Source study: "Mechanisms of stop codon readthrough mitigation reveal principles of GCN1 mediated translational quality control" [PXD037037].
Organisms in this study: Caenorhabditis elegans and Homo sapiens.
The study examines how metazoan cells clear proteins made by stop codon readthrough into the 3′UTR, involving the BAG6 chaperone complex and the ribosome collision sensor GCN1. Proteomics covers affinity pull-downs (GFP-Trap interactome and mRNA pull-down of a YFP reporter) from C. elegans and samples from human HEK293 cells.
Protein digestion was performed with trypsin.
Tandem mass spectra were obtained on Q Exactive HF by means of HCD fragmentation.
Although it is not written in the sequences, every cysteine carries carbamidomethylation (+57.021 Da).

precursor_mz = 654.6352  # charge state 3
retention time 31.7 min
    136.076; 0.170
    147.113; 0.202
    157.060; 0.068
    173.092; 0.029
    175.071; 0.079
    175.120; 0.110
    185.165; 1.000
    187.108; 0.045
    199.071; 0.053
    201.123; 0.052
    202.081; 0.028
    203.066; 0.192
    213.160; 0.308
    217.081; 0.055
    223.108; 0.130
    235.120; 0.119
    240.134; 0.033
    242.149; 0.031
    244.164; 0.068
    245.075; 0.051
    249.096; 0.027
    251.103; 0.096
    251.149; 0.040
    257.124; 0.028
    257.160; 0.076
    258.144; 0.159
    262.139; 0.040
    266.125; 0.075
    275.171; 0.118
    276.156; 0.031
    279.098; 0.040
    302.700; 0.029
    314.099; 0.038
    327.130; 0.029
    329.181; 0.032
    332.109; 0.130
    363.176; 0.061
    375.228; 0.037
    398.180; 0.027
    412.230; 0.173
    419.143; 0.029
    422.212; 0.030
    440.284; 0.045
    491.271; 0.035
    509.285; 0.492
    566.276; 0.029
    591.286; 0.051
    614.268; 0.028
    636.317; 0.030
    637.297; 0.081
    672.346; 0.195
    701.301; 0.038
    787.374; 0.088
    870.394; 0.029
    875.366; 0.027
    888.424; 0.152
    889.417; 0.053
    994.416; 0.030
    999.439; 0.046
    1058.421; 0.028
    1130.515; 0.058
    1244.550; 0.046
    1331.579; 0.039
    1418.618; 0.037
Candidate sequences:
- LVSDESSNNQTDYPHQK - 99%
Mods: none | Chemical formula: C81H124N24O33 | Intensity explained: 81% | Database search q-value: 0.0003 | Species: Caenorhabditis elegans
Fragment matches: y1 = 147.11 | y2 = 275.17 | y3 = 412.23 | y4 = 509.29 | y5 = 672.35 | y6 = 787.37 | y7 = 888.42 | y9 = 1130.52 | y10 = 1244.55 | y11 = 1331.58 | y12 = 1418.62 | y15 2+ = 875.37 | b2 = 213.16 | y2-H2O = 257.16 | y2-NH3 = 258.14 | y4-H2O = 491.27 | y7-H2O = 870.39 | y8-NH3 = 999.44 | y10-NH3 2+ = 614.27 | y12-NH3 2+ = 701.30 | a2 = 185.17 | internal SS-H2O = 157.06 | internal SS = 175.07 | internal VS = 187.11 | internal ES-H2O = 199.07 | internal SN = 202.08 | internal SD = 203.07 | internal ES = 217.08 | internal PH = 235.12 | internal DE = 245.08 | internal DY-CO = 251.10 | internal HQ = 266.13 | internal DY = 279.10 | internal SDE-H2O = 314.10 | internal SDE = 332.11 | internal PHQ = 363.18 | internal YPH = 398.18 | internal SDES = 419.14 | imm(Y) = 136.08